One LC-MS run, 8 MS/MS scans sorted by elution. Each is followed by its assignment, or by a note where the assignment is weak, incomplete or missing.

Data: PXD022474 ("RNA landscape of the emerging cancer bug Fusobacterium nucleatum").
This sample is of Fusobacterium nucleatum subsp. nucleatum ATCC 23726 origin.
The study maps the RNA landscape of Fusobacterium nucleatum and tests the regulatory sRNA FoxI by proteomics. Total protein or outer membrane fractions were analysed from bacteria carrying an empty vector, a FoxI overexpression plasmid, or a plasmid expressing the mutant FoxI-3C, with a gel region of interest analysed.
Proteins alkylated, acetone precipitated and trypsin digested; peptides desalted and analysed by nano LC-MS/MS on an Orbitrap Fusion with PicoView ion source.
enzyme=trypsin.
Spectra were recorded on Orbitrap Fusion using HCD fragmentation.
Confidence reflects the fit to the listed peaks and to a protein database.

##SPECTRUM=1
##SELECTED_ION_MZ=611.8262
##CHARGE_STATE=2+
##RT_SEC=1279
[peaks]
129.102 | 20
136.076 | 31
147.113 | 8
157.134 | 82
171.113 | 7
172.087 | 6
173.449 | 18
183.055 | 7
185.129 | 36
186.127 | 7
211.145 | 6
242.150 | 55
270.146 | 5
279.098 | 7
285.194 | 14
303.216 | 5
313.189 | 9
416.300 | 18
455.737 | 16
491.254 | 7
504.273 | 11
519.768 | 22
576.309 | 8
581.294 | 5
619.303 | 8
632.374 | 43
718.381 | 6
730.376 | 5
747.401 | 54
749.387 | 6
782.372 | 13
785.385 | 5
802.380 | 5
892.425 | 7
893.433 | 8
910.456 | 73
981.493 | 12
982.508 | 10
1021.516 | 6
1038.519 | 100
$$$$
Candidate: ALGAYDSEIRK (prob. 99%)
Explained peaks: 129.102 -> y1-H2O+; 136.076 -> imm(Y); 147.113 -> y1+; 157.134 -> a2+; 171.113 -> internal LG; 185.129 -> b2+; 242.150 -> b3+; 279.098 -> internal YD; 285.194 -> a4+; 303.216 -> y2+; 313.189 -> b4+; 416.300 -> y3+; 455.737 -> y7++; 491.254 -> y8++; 519.768 -> y9++; 576.309 -> y10++; 632.374 -> y5+; 730.376 -> y6-NH3+; 747.401 -> y6+; 893.433 -> y7-NH3+; 910.456 -> y7+; 981.493 -> y8+; 1038.519 -> y9+

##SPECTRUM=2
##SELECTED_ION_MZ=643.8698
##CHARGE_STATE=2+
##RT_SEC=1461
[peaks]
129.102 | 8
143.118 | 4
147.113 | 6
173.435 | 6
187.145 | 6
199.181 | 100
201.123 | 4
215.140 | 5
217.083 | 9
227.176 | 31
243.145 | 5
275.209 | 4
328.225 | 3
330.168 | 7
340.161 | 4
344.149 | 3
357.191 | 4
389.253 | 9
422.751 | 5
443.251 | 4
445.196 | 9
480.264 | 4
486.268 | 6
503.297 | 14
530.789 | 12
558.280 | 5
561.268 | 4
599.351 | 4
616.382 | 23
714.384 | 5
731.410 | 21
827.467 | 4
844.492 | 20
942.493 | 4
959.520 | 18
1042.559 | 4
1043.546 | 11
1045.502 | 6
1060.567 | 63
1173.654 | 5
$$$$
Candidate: IITDLDLNNKK (prob. 50%) or LITDLDLNNKK (prob. 50%)
Explained peaks (top candidate): 129.102 -> y1-H2O+; 147.113 -> y1+; 187.145 -> internal IT-CO; 199.181 -> a2+; 215.140 -> internal IT; 217.083 -> internal TD; 227.176 -> b2+; 243.145 -> internal NK; 275.209 -> y2+; 328.225 -> b3+; 330.168 -> internal ITD; 344.149 -> internal DLD; 357.191 -> internal NNK; 389.253 -> y3+; 422.751 -> y7++; 443.251 -> b4+; 445.196 -> internal TDLD; 480.264 -> y8++; 486.268 -> y4-NH3+; 503.297 -> y4+; 530.789 -> y9++; 599.351 -> y5-NH3+; 616.382 -> y5+; 714.384 -> y6-NH3+; 731.410 -> y6+; 827.467 -> y7-NH3+; 844.492 -> y7+; 942.493 -> y8-NH3+; 959.520 -> y8+; 1042.559 -> y9-H2O+; 1043.546 -> y9-NH3+; 1060.567 -> y9+; 1173.654 -> y10+

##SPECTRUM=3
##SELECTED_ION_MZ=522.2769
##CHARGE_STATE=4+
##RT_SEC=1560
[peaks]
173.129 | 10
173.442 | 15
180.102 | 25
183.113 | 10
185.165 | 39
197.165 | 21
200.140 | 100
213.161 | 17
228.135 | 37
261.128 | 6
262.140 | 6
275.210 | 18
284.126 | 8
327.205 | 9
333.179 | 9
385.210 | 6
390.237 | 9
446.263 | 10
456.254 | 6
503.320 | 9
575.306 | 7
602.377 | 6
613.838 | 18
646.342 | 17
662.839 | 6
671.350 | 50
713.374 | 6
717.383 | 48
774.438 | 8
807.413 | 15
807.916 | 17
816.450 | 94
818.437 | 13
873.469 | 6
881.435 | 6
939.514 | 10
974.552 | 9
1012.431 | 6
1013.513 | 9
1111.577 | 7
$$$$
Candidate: VILM(ox)STDQAHSLGDVLDKK (prob. 99%)
Explained peaks: 185.165 -> a2+; 213.161 -> b2+; 275.210 -> y2+; 390.237 -> y3+; 503.320 -> y4+; 713.374 -> y13++; 774.438 -> y7+; 807.413 -> y15++; 807.916 -> y15++ iso1; 974.552 -> y9+

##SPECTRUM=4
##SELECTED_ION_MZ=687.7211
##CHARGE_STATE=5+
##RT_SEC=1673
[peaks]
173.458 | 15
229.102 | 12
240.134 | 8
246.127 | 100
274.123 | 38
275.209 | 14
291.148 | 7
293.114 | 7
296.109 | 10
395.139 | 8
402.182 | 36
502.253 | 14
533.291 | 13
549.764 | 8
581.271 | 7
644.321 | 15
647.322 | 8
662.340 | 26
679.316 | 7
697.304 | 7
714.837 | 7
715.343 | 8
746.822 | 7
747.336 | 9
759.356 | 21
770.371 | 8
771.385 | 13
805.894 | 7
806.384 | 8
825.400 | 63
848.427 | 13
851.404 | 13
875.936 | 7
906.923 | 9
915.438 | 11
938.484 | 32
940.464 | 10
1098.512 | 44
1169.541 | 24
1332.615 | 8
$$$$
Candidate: C(cam)LQPDTRPGIKFDDEGIC(cam)YAC(cam)LYEEEKK (prob. 90%)
Explained peaks: 246.127 -> a2+; 274.123 -> b2+; 275.209 -> y2+; 293.114 -> internal YE; 395.139 -> internal C(cam)YA; 402.182 -> b3+; 533.291 -> y4+; 549.764 -> y8++; 644.321 -> y5-H2O+; 662.340 -> y5+; 697.304 -> b6-H2O+; 746.822 -> y11++; 825.400 -> y6+; 906.923 -> b16-NH3++; 915.438 -> b16++; 938.484 -> y7+; 1098.512 -> y8+; 1169.541 -> y9+; 1332.615 -> y10+

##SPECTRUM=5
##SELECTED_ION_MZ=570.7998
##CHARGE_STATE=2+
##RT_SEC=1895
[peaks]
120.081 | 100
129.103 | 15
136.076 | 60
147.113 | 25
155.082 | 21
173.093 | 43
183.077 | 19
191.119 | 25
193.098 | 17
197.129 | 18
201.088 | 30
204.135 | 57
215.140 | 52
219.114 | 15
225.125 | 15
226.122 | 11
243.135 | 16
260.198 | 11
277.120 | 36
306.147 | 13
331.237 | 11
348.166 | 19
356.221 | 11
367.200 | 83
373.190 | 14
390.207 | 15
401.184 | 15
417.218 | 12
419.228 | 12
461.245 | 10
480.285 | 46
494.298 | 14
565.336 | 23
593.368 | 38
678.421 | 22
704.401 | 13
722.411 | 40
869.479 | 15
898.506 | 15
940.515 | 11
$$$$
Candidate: EAAFEILYGK (prob. 99%)
Explained peaks: 120.081 -> imm(F); 129.103 -> y1-H2O+; 136.076 -> imm(Y); 147.113 -> y1+; 173.093 -> a2+; 183.077 -> b2-H2O+; 191.119 -> internal AF-CO; 201.088 -> b2+; 204.135 -> y2+; 215.140 -> internal EI-CO; 219.114 -> internal AF; 225.125 -> internal EI-H2O; 243.135 -> internal EI; 277.120 -> internal FE; 356.221 -> internal EIL; 367.200 -> y3+; 390.207 -> internal FEI; 401.184 -> b4-H2O+; 461.245 -> internal AFEI; 480.285 -> y4+; 593.368 -> y5+; 704.401 -> y6-H2O+; 722.411 -> y6+; 869.479 -> y7+; 940.515 -> y8+

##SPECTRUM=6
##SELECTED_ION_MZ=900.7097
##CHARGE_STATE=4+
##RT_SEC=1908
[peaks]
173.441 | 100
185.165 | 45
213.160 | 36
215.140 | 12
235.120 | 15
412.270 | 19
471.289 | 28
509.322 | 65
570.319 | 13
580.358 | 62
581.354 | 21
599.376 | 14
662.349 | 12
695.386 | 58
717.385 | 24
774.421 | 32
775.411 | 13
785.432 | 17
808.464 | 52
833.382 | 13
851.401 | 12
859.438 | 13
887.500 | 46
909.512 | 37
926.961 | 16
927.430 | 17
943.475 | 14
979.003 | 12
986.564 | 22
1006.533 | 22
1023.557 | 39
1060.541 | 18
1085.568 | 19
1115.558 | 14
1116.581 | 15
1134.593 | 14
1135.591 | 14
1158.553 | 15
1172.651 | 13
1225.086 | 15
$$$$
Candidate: VLNDKFGIVEGLM(ox)TTIHAYTNDQNTLDAPHKK (prob. 99%)
Explained peaks: 185.165 -> a2+; 213.160 -> b2+; 215.140 -> internal TI; 235.120 -> internal PH; 412.270 -> y3+; 509.322 -> y4+; 570.319 -> b5+; 580.358 -> y5+; 695.386 -> y6+; 717.385 -> b6+; 774.421 -> b7+; 808.464 -> y7+; 887.500 -> b8+; 909.512 -> y8+; 926.961 -> y16++; 986.564 -> b9+; 1006.533 -> y9-NH3+; 1023.557 -> y9+; 1134.593 -> y10-NH3+; 1135.591 -> y10-NH3+ iso1; 1172.651 -> b11+; 1225.086 -> b22++

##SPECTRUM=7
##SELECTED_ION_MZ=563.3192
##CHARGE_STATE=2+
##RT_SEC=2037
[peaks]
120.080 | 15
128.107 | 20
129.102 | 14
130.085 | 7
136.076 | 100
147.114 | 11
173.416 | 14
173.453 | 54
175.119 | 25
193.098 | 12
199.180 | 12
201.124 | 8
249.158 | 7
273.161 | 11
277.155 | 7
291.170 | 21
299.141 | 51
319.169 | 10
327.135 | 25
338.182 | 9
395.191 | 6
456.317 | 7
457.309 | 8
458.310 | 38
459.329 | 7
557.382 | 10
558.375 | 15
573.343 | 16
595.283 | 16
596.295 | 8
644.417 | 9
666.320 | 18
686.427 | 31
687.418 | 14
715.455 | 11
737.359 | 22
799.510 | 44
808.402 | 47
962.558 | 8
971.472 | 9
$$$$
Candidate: YYIIDIGLR (prob. 99%)
Explained peaks: 136.076 -> imm(Y); 175.119 -> y1+; 249.158 -> internal YI-CO; 277.155 -> internal YI; 299.141 -> a2+; 327.135 -> b2+; 458.310 -> y4+; 573.343 -> y5+; 686.427 -> y6+; 799.510 -> y7+; 962.558 -> y8+

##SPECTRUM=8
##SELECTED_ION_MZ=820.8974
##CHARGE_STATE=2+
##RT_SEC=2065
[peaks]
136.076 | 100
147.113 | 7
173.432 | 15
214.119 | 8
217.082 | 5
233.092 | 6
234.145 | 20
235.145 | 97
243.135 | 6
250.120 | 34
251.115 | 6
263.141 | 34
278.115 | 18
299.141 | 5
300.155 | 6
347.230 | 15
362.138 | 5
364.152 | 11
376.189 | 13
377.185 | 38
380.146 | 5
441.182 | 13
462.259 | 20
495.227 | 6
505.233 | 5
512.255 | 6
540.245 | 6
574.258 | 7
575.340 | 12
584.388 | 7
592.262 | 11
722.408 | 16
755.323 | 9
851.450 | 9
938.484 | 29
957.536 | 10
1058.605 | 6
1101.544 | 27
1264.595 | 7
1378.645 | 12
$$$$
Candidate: YVNYYSEFLDISK (prob. 99%)
Explained peaks: 136.076 -> imm(Y); 147.113 -> y1+; 214.119 -> internal VN; 217.082 -> internal SE; 234.145 -> y2+; 235.145 -> a2+; 250.120 -> internal NY-CO; 263.141 -> b2+; 278.115 -> internal NY; 347.230 -> y3+; 362.138 -> internal YSE-H2O; 364.152 -> internal SEF; 376.189 -> internal FLD; 377.185 -> b3+; 380.146 -> internal YSE; 462.259 -> y4+; 505.233 -> internal EFLD; 540.245 -> b4+; 575.340 -> y5+; 722.408 -> y6+; 851.450 -> y7+; 938.484 -> y8+; 1101.544 -> y9+; 1264.595 -> y10+; 1378.645 -> y11+